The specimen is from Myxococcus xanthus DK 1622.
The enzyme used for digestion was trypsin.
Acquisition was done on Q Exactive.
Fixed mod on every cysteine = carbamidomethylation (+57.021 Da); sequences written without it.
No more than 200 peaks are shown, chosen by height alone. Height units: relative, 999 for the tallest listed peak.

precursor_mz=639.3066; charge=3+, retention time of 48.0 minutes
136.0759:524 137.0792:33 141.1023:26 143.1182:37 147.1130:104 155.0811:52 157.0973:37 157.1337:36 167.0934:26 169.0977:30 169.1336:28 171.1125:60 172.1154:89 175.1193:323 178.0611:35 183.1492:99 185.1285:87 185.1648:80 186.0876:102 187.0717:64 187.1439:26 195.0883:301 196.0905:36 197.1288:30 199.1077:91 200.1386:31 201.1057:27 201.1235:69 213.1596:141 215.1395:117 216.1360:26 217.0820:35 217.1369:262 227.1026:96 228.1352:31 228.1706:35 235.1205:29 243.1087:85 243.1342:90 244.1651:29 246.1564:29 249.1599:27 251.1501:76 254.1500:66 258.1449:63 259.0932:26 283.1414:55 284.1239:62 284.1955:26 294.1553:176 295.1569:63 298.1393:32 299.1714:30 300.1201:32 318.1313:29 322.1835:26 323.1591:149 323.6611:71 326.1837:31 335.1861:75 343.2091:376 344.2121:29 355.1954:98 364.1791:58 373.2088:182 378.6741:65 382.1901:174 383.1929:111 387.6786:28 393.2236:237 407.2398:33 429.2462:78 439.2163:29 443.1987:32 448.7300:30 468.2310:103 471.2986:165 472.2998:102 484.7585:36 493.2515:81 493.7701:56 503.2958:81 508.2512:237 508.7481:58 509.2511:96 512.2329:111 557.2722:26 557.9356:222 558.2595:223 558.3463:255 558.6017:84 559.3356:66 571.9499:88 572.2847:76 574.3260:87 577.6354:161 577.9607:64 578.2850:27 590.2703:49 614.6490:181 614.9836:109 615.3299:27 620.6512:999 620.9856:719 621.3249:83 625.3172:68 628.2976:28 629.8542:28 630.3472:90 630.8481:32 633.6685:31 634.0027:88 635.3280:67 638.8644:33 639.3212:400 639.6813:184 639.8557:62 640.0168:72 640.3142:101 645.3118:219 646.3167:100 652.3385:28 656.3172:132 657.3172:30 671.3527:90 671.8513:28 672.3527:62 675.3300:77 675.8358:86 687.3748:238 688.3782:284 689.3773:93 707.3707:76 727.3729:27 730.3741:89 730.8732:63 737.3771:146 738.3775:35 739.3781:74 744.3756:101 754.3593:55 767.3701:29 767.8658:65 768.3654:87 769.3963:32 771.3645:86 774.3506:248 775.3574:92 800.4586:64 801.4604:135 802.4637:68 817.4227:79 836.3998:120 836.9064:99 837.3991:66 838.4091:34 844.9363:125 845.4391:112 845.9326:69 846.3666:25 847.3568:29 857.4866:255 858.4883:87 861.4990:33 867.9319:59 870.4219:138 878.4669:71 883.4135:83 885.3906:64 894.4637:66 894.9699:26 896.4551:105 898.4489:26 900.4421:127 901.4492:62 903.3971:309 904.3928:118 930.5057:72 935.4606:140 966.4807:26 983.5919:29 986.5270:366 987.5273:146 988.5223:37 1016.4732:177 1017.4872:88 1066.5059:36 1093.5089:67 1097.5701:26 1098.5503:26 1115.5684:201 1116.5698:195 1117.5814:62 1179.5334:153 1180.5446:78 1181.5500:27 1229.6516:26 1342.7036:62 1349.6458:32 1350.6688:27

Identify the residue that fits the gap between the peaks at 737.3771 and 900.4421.
Between the peaks lies a gap of 163.0650, matching tyrosine (Y), for which the residue mass is 163.0633.

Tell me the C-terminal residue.
Arginine (R)

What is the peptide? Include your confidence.
MLHGQGLYLEEHDAFR, very high, 99%

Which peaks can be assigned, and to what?
136.0759: immonium Y | 137.0792: immonium Y M+1 | 175.1193: y1+ | 217.1369: a2+ | 243.1087: int. GQG | 299.1714: int. QGL | 322.1835: y2+ | 323.1591: y5++ | 323.6611: y5++ M+1 | 364.1791: b3-H2O+ | 378.6741: y6-H2O++ | 382.1901: b3+ | 387.6786: y6++ | 393.2236: y3+ | 439.2163: b4+ | 443.1987: y7-H2O++ | 508.2512: y4+ | 509.2511: y4+ M+1 | 557.9356: y14+++ | 590.2703: y9++ | 645.3118: y5+ | 646.3167: y5+ M+1 | 675.3300: y11++ | 675.8358: y11++ M+1 | 737.3771: b7+ | 738.3775: b7+ M+1 | 767.8658: y13++ | 768.3654: y13++ M+1 | 774.3506: y6+ | 775.3574: y6+ M+1 | 836.3998: y14++ | 836.9064: y14++ M+1 | 883.4135: b8-NH3+ | 885.3906: y7-H2O+ | 900.4421: b8+ | 901.4492: b8+ M+1 | 903.3971: y7+ | 904.3928: y7+ M+1 | 1016.4732: y8+ | 1179.5334: y9+ | 1180.5446: y9+ M+1 | 1181.5500: y9+ M+2 | 1349.6458: y11+